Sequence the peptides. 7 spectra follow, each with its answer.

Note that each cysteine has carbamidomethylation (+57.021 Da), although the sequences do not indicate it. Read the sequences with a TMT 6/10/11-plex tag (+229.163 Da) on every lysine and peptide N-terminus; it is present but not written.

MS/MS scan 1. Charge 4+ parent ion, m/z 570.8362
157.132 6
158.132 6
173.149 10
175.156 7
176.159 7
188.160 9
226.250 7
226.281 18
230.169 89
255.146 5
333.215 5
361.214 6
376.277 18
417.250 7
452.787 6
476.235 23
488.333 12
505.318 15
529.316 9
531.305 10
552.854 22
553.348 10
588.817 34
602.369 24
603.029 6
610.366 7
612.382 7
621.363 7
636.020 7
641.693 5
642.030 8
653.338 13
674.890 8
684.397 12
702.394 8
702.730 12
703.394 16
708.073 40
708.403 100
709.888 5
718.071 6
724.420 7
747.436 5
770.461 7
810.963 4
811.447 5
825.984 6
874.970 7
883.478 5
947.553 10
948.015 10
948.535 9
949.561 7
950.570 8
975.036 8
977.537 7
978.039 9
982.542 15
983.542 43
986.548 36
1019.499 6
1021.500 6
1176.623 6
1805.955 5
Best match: MDKVEDELKEK (99%)
Modified residues: only the fixed ones
Protein's organism: Homo sapiens
Peak labels:
157.132 6 unassigned
158.132 6 unassigned
173.149 10 unassigned
175.156 7 unassigned
176.159 7 unassigned
188.160 9 unassigned
226.250 7 unassigned
226.281 18 unassigned
230.169 89 intact tag
255.146 5 unassigned
333.215 5 a1
361.214 6 b1
376.277 18 y1
417.250 7 b3^2+
452.787 6 unassigned
476.235 23 b2
488.333 12 y4^2+
505.318 15 y2
529.316 9 unassigned
531.305 10 b5^2+
552.854 22 y5^2+
553.348 10 unassigned
588.817 34 b6^2+
602.369 24 y9^3+
603.029 6 unassigned
610.366 7 y6^2+
612.382 7 unassigned
621.363 7 unassigned
636.020 7 unassigned
641.693 5 unassigned
642.030 8 unassigned
653.338 13 b7^2+
674.890 8 y7^2+
684.397 12 unassigned
702.394 8 unassigned
702.730 12 unassigned
703.394 16 unassigned
708.073 40 unassigned
708.403 100 unassigned
709.888 5 b8^2+
718.071 6 unassigned
724.420 7 y8^2+
747.436 5 unassigned
770.461 7 unassigned
810.963 4 unassigned
811.447 5 unassigned
825.984 6 unassigned
874.970 7 unassigned
883.478 5 unassigned
947.553 10 unassigned
948.015 10 unassigned
948.535 9 unassigned
949.561 7 unassigned
950.570 8 unassigned
975.036 8 unassigned
977.537 7 unassigned
978.039 9 unassigned
982.542 15 unassigned
983.542 43 unassigned
986.548 36 unassigned
1019.499 6 unassigned
1021.500 6 unassigned
1176.623 6 b6
1805.955 5 unassigned

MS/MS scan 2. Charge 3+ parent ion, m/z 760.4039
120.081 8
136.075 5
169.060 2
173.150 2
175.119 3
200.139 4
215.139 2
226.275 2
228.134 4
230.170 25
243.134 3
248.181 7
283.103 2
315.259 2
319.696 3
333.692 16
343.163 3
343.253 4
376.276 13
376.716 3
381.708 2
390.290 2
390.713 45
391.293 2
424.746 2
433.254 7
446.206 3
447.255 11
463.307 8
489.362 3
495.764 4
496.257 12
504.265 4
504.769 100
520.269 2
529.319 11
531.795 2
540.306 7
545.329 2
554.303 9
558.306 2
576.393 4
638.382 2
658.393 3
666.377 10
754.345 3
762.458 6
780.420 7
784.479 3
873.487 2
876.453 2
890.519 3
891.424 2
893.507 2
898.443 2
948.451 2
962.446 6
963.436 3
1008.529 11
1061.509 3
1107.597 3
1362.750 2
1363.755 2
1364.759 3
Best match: QAEM[Oxidation]EGAVQSIQGELSK (90%)
Modified residues: oxidation on M4
Protein's organism: Homo sapiens
Peak labels:
120.081 8 unassigned
136.075 5 unassigned
169.060 2 unassigned
173.150 2 unassigned
175.119 3 unassigned
200.139 4 unassigned
215.139 2 unassigned
226.275 2 unassigned
228.134 4 unassigned
230.170 25 intact tag
243.134 3 unassigned
248.181 7 unassigned
283.103 2 unassigned
315.259 2 unassigned
319.696 3 unassigned
333.692 16 unassigned
343.163 3 unassigned
343.253 4 unassigned
376.276 13 y1
376.716 3 unassigned
381.708 2 unassigned
390.290 2 unassigned
390.713 45 unassigned
391.293 2 unassigned
424.746 2 unassigned
433.254 7 unassigned
446.206 3 unassigned
447.255 11 unassigned
463.307 8 y2
489.362 3 unassigned
495.764 4 unassigned
496.257 12 unassigned
504.265 4 unassigned
504.769 100 unassigned
520.269 2 unassigned
529.319 11 unassigned
531.795 2 unassigned
540.306 7 b3-H2O
545.329 2 unassigned
554.303 9 unassigned
558.306 2 b3
576.393 4 y3
638.382 2 unassigned
658.393 3 unassigned
666.377 10 unassigned
754.345 3 unassigned
762.458 6 y5
780.420 7 unassigned
784.479 3 unassigned
873.487 2 y6-NH3
876.453 2 unassigned
890.519 3 y6
891.424 2 unassigned
893.507 2 unassigned
898.443 2 b7-CH4SO
948.451 2 unassigned
962.446 6 b7
963.436 3 unassigned
1008.529 11 unassigned
1061.509 3 b8
1107.597 3 unassigned
1362.750 2 unassigned
1363.755 2 unassigned
1364.759 3 unassigned

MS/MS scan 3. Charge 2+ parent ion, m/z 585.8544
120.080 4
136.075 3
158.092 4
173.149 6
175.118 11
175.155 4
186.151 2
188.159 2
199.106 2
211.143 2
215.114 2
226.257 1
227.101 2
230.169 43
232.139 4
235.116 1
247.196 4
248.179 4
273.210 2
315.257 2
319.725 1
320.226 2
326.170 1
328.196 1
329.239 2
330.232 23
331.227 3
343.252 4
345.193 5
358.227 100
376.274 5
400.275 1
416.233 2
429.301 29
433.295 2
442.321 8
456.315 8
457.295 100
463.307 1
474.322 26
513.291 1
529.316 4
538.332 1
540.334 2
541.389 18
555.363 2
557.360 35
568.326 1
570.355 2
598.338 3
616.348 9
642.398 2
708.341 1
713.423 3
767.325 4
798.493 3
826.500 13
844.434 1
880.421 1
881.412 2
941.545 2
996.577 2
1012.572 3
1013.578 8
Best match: DLASPLIGR (90%)
Modified residues: only the fixed ones
Protein's organism: Homo sapiens
Peak labels:
120.080 4 unassigned
136.075 3 unassigned
158.092 4 y1-NH3
173.149 6 unassigned
175.118 11 y1
175.155 4 unassigned
186.151 2 unassigned
188.159 2 unassigned
199.106 2 unassigned
211.143 2 unassigned
215.114 2 y2-NH3
226.257 1 unassigned
227.101 2 unassigned
230.169 43 intact tag
232.139 4 y2
235.116 1 unassigned
247.196 4 unassigned
248.179 4 unassigned
273.210 2 unassigned
315.257 2 unassigned
319.725 1 unassigned
320.226 2 unassigned
326.170 1 unassigned
328.196 1 y3-NH3
329.239 2 unassigned
330.232 23 unassigned
331.227 3 unassigned
343.252 4 unassigned
345.193 5 b1
358.227 100 unassigned
376.274 5 unassigned
400.275 1 unassigned
416.233 2 unassigned
429.301 29 unassigned
433.295 2 unassigned
442.321 8 unassigned
456.315 8 unassigned
457.295 100 unassigned
463.307 1 unassigned
474.322 26 unassigned
513.291 1 unassigned
529.316 4 b3
538.332 1 y5-NH3
540.334 2 unassigned
541.389 18 unassigned
555.363 2 y5
557.360 35 unassigned
568.326 1 unassigned
570.355 2 unassigned
598.338 3 b4-H2O
616.348 9 b4
642.398 2 y6
708.341 1 unassigned
713.423 3 y7
767.325 4 unassigned
798.493 3 a6
826.500 13 b6
844.434 1 unassigned
880.421 1 unassigned
881.412 2 unassigned
941.545 2 unassigned
996.577 2 b8
1012.572 3 unassigned
1013.578 8 unassigned

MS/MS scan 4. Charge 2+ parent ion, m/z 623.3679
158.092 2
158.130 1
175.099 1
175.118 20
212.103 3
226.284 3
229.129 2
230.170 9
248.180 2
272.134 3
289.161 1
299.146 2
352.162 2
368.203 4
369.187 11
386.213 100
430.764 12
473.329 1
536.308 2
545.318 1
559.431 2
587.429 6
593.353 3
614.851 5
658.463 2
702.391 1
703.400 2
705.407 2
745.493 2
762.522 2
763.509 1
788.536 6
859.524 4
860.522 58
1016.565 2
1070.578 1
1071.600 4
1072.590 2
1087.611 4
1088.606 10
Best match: KASDPNR (99%)
Modified residues: only the fixed ones
Protein's organism: Homo sapiens
Peak labels:
158.092 2 y1-NH3
158.130 1 unassigned
175.099 1 unassigned
175.118 20 y1
212.103 3 int(PN)
226.284 3 unassigned
229.129 2 unassigned
230.170 9 intact tag
248.180 2 unassigned
272.134 3 y2-NH3
289.161 1 y2
299.146 2 unassigned
352.162 2 unassigned
368.203 4 y3-H2O
369.187 11 y3-NH3
386.213 100 y3
430.764 12 b4^2+
473.329 1 unassigned
536.308 2 b6^2+
545.318 1 unassigned
559.431 2 a1
587.429 6 b1
593.353 3 unassigned
614.851 5 prec-NH3^2+
658.463 2 b2
702.391 1 unassigned
703.400 2 unassigned
705.407 2 unassigned
745.493 2 b3
762.522 2 unassigned
763.509 1 unassigned
788.536 6 unassigned
859.524 4 unassigned
860.522 58 b4
1016.565 2 unassigned
1070.578 1 unassigned
1071.600 4 unassigned
1072.590 2 unassigned
1087.611 4 unassigned
1088.606 10 unassigned

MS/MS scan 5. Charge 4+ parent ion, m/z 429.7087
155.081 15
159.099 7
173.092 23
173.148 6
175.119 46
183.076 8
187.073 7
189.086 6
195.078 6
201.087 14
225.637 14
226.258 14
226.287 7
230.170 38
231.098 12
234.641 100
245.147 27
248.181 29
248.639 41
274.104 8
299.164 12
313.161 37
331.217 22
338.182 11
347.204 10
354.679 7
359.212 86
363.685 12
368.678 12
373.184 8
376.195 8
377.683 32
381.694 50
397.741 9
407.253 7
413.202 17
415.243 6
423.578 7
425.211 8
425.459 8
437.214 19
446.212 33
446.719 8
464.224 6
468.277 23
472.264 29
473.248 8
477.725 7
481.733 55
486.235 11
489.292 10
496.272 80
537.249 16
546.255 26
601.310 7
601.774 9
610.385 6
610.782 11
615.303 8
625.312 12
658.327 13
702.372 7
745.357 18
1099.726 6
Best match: EHEEAESGEGTRR (99%)
Modified residues: only the fixed ones
Protein's organism: Homo sapiens
Peak labels:
155.081 15 unassigned
159.099 7 unassigned
173.092 23 int(EA-CO)
173.148 6 unassigned
175.119 46 y1
183.076 8 int(EA-H2O)
187.073 7 int(GE)
189.086 6 unassigned
195.078 6 unassigned
201.087 14 int(EA)
225.637 14 unassigned
226.258 14 unassigned
226.287 7 unassigned
230.170 38 intact tag
231.098 12 unassigned
234.641 100 unassigned
245.147 27 y4^2+
248.181 29 unassigned
248.639 41 b2^2+
274.104 8 int(ESG)
299.164 12 unassigned
313.161 37 b3^2+
331.217 22 y2
338.182 11 y6^2+
347.204 10 unassigned
354.679 7 unassigned
359.212 86 b1
363.685 12 unassigned
368.678 12 b4-H2O^2+
373.184 8 y7-NH3^2+
376.195 8 unassigned
377.683 32 b4^2+
381.694 50 y7^2+
397.741 9 unassigned
407.253 7 unassigned
413.202 17 b5^2+
415.243 6 y3-NH3
423.578 7 unassigned
425.211 8 prec-H2O^4+
425.459 8 prec-NH3^4+
437.214 19 y8-H2O^2+
446.212 33 y8^2+
446.719 8 unassigned
464.224 6 unassigned
468.277 23 a2
472.264 29 y4-NH3
473.248 8 unassigned
477.725 7 b6^2+
481.733 55 y9^2+
486.235 11 unassigned
489.292 10 y4
496.272 80 b2
537.249 16 y10-H2O^2+
546.255 26 y10^2+
601.310 7 y5-NH3
601.774 9 y11-H2O^2+
610.385 6 unassigned
610.782 11 y11^2+
615.303 8 unassigned
625.312 12 b3
658.327 13 y6-NH3
702.372 7 unassigned
745.357 18 y7-NH3
1099.726 6 unassigned

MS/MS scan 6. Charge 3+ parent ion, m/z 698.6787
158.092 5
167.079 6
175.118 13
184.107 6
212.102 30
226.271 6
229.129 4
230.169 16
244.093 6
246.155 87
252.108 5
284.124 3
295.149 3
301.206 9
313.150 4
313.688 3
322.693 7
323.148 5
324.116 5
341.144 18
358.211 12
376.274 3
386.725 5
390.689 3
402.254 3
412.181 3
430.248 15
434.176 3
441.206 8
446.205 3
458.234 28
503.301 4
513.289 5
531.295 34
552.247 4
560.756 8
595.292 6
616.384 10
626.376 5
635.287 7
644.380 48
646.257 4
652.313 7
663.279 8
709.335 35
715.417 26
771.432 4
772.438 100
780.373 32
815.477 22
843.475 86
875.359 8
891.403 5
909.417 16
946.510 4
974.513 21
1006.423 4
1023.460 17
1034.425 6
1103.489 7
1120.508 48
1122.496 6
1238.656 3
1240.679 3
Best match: AETLAGAMPNEAGGHPDAR (99%)
Modified residues: only the fixed ones
Protein's organism: Homo sapiens
Peak labels:
158.092 5 y1-NH3
167.079 6 unassigned
175.118 13 y1
184.107 6 int(PN-CO)
212.102 30 int(PN)
226.271 6 unassigned
229.129 4 y2-NH3
230.169 16 intact tag
244.093 6 int(NE)
246.155 87 y2
252.108 5 int(GGH)
284.124 3 int(PDA)
295.149 3 unassigned
301.206 9 b1
313.150 4 unassigned
313.688 3 unassigned
322.693 7 unassigned
323.148 5 int(AGGH)
324.116 5 unassigned
341.144 18 int(PNE)
358.211 12 unassigned
376.274 3 unassigned
386.725 5 unassigned
390.689 3 y8^2+
402.254 3 a2
412.181 3 int(PNEA)
430.248 15 b2
434.176 3 unassigned
441.206 8 y4-NH3
446.205 3 y9-H2O^2+
458.234 28 y4
503.301 4 a3
513.289 5 b3-H2O
531.295 34 b3
552.247 4 y11-NH3^2+
560.756 8 y11^2+
595.292 6 y5
616.384 10 a4
626.376 5 unassigned
635.287 7 y6-NH3
644.380 48 b4
646.257 4 unassigned
652.313 7 y6
663.279 8 unassigned
709.335 35 y7
715.417 26 b5
771.432 4 unassigned
772.438 100 b6
780.373 32 y8
815.477 22 a7
843.475 86 b7
875.359 8 unassigned
891.403 5 y9-H2O
909.417 16 y9
946.510 4 unassigned
974.513 21 b8
1006.423 4 y10-NH3
1023.460 17 y10
1034.425 6 unassigned
1103.489 7 y11-NH3
1120.508 48 y11
1122.496 6 unassigned
1238.656 3 unassigned
1240.679 3 unassigned

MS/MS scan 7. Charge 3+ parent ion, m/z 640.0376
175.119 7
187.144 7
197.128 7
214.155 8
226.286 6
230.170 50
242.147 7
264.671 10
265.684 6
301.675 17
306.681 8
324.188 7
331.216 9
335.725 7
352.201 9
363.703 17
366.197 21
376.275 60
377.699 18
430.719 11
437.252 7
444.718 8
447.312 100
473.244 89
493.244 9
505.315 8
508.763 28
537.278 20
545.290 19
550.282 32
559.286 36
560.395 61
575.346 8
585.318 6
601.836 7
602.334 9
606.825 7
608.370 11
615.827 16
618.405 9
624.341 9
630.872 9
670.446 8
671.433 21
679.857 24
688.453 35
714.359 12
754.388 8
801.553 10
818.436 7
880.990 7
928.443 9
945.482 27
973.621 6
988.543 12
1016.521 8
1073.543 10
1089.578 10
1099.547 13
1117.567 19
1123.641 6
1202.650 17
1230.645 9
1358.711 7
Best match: TRDEVDATLQIAK (99%)
Modified residues: only the fixed ones
Protein's organism: Homo sapiens
Peak labels:
175.119 7 unassigned
187.144 7 unassigned
197.128 7 unassigned
214.155 8 int(LQ-CO)
226.286 6 unassigned
230.170 50 intact tag
242.147 7 int(LQ)
264.671 10 unassigned
265.684 6 unassigned
301.675 17 b3^2+
306.681 8 unassigned
324.188 7 unassigned
331.216 9 b1
335.725 7 unassigned
352.201 9 unassigned
363.703 17 unassigned
366.197 21 b4^2+
376.275 60 y1
377.699 18 unassigned
430.719 11 unassigned
437.252 7 unassigned
444.718 8 unassigned
447.312 100 y2
473.244 89 b6^2+
493.244 9 unassigned
505.315 8 unassigned
508.763 28 b7^2+
537.278 20 unassigned
545.290 19 unassigned
550.282 32 b8-H2O^2+
559.286 36 b8^2+
560.395 61 y3
575.346 8 unassigned
585.318 6 b3-NH3
601.836 7 unassigned
602.334 9 unassigned
606.825 7 b9-H2O^2+
608.370 11 unassigned
615.827 16 b9^2+
618.405 9 unassigned
624.341 9 unassigned
630.872 9 unassigned
670.446 8 y4-H2O
671.433 21 y4-NH3
679.857 24 b10^2+
688.453 35 y4
714.359 12 b4-NH3
754.388 8 unassigned
801.553 10 unassigned
818.436 7 unassigned
880.990 7 unassigned
928.443 9 unassigned
945.482 27 b6
973.621 6 y7
988.543 12 unassigned
1016.521 8 b7
1073.543 10 unassigned
1089.578 10 a8
1099.547 13 b8-H2O
1117.567 19 b8
1123.641 6 unassigned
1202.650 17 a9
1230.645 9 b9
1358.711 7 b10

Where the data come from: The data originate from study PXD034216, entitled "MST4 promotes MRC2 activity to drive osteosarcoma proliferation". Sample from Homo sapiens. The sample: strain: SaOS-2; material: osteosarcoma cells; tmt mix: MST4 overexpression and empty vector control, three replicates each. Cleaved with trypsin. Fragmentation: HCD; instrument: Orbitrap Fusion.